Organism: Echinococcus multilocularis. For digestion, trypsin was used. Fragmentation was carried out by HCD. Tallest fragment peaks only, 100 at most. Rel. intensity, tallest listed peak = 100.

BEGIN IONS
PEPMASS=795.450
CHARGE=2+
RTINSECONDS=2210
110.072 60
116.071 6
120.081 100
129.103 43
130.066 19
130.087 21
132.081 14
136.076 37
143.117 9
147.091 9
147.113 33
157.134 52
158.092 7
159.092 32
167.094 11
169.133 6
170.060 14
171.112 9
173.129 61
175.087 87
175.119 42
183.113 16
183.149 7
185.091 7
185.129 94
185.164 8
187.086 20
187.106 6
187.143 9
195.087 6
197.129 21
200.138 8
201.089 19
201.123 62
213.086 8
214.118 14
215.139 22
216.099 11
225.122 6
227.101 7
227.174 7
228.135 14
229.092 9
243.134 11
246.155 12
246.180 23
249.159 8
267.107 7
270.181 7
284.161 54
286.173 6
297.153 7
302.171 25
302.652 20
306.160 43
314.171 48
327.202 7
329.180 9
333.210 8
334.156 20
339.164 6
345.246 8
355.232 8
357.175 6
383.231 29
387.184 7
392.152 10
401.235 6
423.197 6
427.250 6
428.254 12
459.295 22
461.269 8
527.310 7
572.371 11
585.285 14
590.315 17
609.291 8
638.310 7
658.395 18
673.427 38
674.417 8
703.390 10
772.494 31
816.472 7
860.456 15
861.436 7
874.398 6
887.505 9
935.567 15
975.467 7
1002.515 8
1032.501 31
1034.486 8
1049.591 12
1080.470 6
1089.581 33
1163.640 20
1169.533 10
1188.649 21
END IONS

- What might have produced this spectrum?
  LAELNNYVTLNVVK (prob. 99%)

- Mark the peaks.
  129.103,y1-H2O
130.087,y1-NH3
136.076,Imm-Y
147.113,y1
157.134,a2
185.129,b2
246.180,y2
286.173,a3
314.171,b3
327.202,int(LNV)
329.180,int(TLN)
339.164,int(ELN-H2O)
345.246,y3
357.175,int(ELN)
427.250,b4
459.295,y4
572.371,y5
638.310,b6-NH3
673.427,y6
703.390,y12²⁺
772.494,y7
935.567,y8
1049.591,y9
1163.640,y10

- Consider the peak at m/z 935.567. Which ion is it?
  m/z 935.567 is labelled y8, which refers to the last 8 residues (YVTLNVVK), charge 1+.

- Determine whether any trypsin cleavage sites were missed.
  It has none.